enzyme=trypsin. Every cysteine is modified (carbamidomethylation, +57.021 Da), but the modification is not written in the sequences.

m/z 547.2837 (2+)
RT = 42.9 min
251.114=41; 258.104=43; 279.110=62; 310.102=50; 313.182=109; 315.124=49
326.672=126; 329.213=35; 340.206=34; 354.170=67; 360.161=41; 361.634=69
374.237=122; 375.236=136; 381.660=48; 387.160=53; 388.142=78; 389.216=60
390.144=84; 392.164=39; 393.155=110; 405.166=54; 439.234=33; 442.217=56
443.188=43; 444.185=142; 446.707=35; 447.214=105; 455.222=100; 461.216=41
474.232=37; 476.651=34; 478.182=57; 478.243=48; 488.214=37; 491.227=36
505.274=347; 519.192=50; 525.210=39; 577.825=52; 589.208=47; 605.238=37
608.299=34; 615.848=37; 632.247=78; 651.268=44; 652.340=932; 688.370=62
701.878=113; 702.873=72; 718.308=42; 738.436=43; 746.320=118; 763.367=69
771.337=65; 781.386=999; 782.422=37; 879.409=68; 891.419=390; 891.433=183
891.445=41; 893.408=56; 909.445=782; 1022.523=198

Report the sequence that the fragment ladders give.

In neutral form, the 2+ precursor at m/z 547.2837 has a mass of 1092.553 Da.

Reading from the C-terminal end, the y series starts at water plus a proton (19.018):
y? 374.237: +355.219 = a gap of unknown composition
y? 505.274: +131.037 = M
y? 652.340: +147.066 = F
y? 781.386: +129.046 = E
y? 909.445: +128.059 = Q
y? 1022.523: +113.078 = L/I
Spacing between the final y ion and MH+: 71.04 = A

The b series goes from the N-terminus, and its starting value is a proton (1.007):
b? 313.182: +312.175 = a gap of unknown composition
b? 442.217: +129.035 = E

Reading, N- to C-terminus: ALQEFM<gap 355.219> (unresolved stretches are given as masses). I and L are not distinguished.

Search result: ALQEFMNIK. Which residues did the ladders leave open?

355.219: NIK, 355.222 by calculation
Its calculated mass is 1092.564 Da, and the precursor gives 1092.553.

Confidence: 99%
Peak labels:
y3	374.24
y4	505.27
y5	652.34
y5²⁺	326.67
y6	781.39
y7	909.45
y7²⁺	455.22
y8	1022.52
b3	313.18
b4	442.22
y6-H2O	763.37
y7-H2O	891.45
y7-NH3²⁺	446.71
int(QE)	258.10
int(FMN)	393.16